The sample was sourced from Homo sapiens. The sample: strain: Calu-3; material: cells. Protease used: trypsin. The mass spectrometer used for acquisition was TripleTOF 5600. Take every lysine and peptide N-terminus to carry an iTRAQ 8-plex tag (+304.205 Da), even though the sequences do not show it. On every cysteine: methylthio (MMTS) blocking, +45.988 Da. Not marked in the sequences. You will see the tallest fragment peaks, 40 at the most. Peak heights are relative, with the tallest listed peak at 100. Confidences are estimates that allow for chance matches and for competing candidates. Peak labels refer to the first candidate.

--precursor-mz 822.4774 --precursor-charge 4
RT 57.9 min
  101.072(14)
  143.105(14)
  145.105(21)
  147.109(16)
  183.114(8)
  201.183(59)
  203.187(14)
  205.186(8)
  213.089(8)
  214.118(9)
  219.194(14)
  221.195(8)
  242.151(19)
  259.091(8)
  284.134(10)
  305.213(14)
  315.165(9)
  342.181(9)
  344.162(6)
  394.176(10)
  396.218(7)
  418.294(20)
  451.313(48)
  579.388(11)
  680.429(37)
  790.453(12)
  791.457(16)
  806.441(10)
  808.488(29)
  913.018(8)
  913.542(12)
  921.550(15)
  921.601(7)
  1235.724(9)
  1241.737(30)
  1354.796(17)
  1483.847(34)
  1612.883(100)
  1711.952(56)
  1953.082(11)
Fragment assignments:
y1 451.313
y2 579.388
y3 680.429
y4 808.488
y5 921.550
y8 1235.724
b1 418.294
b9 1241.737
b10 1354.796
b11 1483.847
b12 1612.883
b13 1711.952
b14++ 913.018
b15 1953.082
y4-NH3 791.457
int. VN 214.118
int. LQ 242.151
int. EE 259.091
int. NSL 315.165
immonium Q 101.072
cleaved tag 305.213
Candidate: LTPRPTAAELEEVLQVNSLIQTQK
Estimated probability: 99%
Other contenders: none found
Modifications: only the fixed ones | Explained intensity: 67% | Bond coverage: 14 of 23 | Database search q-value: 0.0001 | Protein: Extended synaptotagmin-1 (ESYT1, Q9BSJ8) | Taxon: Homo sapiens | Observed mass: 3285.880 Da | Order not shown by the fragments: T2-E9, N17-L19